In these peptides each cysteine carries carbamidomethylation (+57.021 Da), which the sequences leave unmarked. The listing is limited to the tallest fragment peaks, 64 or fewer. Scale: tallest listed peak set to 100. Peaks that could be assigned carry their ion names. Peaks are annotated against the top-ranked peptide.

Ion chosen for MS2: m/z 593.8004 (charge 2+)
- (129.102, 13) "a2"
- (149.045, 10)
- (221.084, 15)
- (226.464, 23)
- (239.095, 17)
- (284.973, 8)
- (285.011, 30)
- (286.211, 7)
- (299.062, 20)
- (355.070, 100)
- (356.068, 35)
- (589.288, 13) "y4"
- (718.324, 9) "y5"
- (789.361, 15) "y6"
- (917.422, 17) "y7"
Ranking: {"VGLQAEHYNR": "90%"}
Mass error: -2.4 ppm
Matched intensity: 20%
Backbone bonds with an ion: 4 of 9
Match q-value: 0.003
Order not fixed by the main ion series: V1-L3, H7-R10

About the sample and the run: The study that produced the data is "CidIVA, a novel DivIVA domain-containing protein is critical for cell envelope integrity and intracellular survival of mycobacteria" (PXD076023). The peptides come from proteins digested with trypsin. The mass spectrometer used was orbitrap, with HCD as the fragmentation method.